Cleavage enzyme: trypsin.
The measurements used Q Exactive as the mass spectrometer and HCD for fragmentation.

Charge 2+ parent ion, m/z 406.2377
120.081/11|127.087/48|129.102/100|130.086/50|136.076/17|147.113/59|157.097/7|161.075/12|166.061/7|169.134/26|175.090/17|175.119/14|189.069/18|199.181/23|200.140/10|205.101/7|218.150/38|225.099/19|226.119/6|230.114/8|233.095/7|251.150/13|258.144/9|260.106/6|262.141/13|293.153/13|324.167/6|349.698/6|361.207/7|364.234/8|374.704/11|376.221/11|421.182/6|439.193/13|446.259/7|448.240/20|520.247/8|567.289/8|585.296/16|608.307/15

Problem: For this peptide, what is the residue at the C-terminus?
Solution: Lysine (K).

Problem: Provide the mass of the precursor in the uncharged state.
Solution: 810.461 Da, obtained as 2 × (m/z − 1.00728).

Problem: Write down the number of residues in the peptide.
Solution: The peptide is 7 residues long.

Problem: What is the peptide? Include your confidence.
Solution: LLHSVDK
Confidence: 0.99
Could also be: none found

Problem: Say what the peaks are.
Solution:
y1-H2O: 129.102
y1-NH3: 130.086
y1: 147.113
a2: 199.181
y2: 262.141
y5++: 293.153
int. HSV: 324.167
y6++: 349.698
y3: 361.207
b3: 364.234
int. HSVD: 439.193
y4: 448.240
y5-H2O: 567.289
y5: 585.296

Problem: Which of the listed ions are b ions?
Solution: b3.

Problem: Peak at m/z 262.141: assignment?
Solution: m/z 262.141 is due to y2, that is, the last 2 residues (DK), charge 1+.

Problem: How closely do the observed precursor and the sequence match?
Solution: With a calculated m/z of 406.2373, the error comes to +1.1 ppm.

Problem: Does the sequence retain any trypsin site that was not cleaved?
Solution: None.